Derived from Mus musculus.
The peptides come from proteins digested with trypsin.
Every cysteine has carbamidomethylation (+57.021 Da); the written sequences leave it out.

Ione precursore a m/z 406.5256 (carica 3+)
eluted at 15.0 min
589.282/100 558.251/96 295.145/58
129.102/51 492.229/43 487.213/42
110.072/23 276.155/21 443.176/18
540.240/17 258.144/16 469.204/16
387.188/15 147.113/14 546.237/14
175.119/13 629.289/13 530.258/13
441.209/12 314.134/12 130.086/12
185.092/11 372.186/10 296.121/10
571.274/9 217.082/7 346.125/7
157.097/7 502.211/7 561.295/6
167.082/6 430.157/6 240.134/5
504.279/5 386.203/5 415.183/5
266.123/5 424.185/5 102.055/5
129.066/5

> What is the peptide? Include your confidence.
KGEGDAAPSEEK (0.99)

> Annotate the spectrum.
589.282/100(y5) 558.251/96(b6) 295.145/58(y5^2+)
129.102/51(y1-H2O) 492.229/43(y4) 487.213/42(b5)
110.072/23(n/a) 276.155/21(y2) 443.176/18(internal PSEE)
540.240/17(b6-H2O) 258.144/16(y2-H2O) 469.204/16(b5-H2O)
387.188/15(y3-H2O) 147.113/14(y1) 546.237/14(n/a)
175.119/13(n/a) 629.289/13(b7) 530.258/13(a6)
441.209/12(n/a) 314.134/12(internal PSE) 130.086/12(y1-NH3)
185.092/11(internal PS) 372.186/10(b4) 296.121/10(internal PSE-H2O)
571.274/9(y5-H2O) 217.082/7(internal SE) 346.125/7(internal SEE)
157.097/7(internal PS-CO) 502.211/7(n/a) 561.295/6(n/a)
167.082/6(internal PS-H2O) 430.157/6(n/a) 240.134/5(internal AAP)
504.279/5(n/a) 386.203/5(n/a) 415.183/5(y8-NH3^2+)
266.123/5(n/a) 424.185/5(n/a) 102.055/5(imm. E)
129.066/5(n/a)